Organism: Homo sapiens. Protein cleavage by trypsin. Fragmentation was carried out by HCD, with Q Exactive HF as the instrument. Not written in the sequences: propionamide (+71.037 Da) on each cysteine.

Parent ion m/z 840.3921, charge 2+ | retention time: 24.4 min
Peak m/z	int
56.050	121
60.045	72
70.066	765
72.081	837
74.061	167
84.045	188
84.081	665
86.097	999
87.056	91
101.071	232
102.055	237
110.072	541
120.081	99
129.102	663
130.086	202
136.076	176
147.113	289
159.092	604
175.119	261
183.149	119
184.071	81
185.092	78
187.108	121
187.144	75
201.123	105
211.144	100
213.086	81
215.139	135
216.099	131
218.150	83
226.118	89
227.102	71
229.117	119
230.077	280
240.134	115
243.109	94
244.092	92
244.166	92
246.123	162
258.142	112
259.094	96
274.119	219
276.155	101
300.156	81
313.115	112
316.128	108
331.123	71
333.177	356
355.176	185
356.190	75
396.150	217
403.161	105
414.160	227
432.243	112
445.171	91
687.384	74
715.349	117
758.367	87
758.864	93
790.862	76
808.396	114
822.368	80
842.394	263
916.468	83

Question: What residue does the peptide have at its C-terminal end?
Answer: Lysine, symbol K.

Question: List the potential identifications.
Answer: VSWEEVKNEM[Oxidation]VGEK [firm]

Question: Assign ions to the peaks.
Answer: 147.113 y1, 276.155 y2, 333.177 y3, 432.243 y4, 822.368 y7, 790.862 y13^2+, 187.108 b2, 129.102 y1-H2O, 130.086 y1-NH3, 258.142 y2-H2O, 758.367 y7-CH4SO, 758.864 y13-CH4SO^2+, 355.176 b3-H2O, 808.396 p-CH4SO^2+, 403.161 internal SWE, 445.171 internal WEE, 60.045 Imm-S, 72.081 Imm-V, 84.045 Imm-E-H2O, 84.081 Imm-K-NH3, 87.056 Imm-N, 102.055 Imm-E, 159.092 Imm-W

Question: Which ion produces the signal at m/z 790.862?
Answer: What appears at m/z 790.862 is y13^2+, namely the last 13 residues (SWEEVKNEMVGEK), charge 2+.

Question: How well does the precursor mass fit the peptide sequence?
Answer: The error is -10.5 ppm, given a calculated m/z of 840.4009.

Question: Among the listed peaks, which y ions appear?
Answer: y1, y2, y3, y4, y7 and y13.